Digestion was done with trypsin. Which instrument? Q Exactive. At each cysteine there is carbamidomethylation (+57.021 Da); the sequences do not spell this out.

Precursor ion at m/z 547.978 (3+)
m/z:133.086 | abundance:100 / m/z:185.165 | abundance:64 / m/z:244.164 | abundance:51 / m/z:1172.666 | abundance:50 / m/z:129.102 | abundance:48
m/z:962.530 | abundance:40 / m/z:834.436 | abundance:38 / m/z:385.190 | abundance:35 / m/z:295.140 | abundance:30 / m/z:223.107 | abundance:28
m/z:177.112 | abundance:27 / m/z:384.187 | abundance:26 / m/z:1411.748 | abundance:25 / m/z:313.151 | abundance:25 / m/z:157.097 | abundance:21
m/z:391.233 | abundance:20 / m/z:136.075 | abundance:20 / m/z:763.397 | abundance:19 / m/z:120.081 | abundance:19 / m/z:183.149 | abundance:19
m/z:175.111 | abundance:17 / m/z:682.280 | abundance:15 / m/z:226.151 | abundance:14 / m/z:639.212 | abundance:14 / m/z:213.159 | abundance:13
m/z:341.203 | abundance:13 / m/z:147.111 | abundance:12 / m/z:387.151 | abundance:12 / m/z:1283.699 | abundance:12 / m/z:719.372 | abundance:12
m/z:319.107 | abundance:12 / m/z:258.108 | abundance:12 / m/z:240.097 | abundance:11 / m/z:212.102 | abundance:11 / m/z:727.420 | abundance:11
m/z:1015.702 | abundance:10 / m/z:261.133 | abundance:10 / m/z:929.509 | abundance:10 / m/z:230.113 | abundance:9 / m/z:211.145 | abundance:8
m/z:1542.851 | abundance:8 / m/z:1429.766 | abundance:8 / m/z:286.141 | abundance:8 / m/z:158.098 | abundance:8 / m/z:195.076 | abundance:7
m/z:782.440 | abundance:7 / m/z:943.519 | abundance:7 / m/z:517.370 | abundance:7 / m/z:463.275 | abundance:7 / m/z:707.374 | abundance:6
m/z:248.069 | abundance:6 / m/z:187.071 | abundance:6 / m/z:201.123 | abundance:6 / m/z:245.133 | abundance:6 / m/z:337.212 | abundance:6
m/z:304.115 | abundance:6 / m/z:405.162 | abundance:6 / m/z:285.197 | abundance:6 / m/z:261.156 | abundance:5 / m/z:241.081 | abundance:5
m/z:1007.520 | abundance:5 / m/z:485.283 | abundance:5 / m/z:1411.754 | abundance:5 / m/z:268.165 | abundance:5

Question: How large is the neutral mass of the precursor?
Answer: 1640.912 Da, found by subtracting 1.00728 from the m/z and multiplying the difference by 3.

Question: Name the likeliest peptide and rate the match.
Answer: VIQEPIKAGSLDFPK (near certain)

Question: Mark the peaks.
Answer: [(120.081, "immonium F"), (129.102, "y1-H2O"), (147.111, "y1"), (185.165, "a2"), (213.159, "b2"), (244.164, "y2"), (391.233, "y3"), (763.397, "y7"), (834.436, "y8"), (962.530, "y9"), (1172.666, "y11"), (1283.699, "y12-H2O"), (1411.754, "y13-H2O"), (1429.766, "y13"), (1542.851, "y14")]

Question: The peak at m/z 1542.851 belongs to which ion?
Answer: The signal at m/z 1542.851 is annotated y14: the last 14 residues (IQEPIKAGSLDFPK), charge 1+.

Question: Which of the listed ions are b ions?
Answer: b2.

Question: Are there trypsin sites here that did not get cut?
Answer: 1: after K7.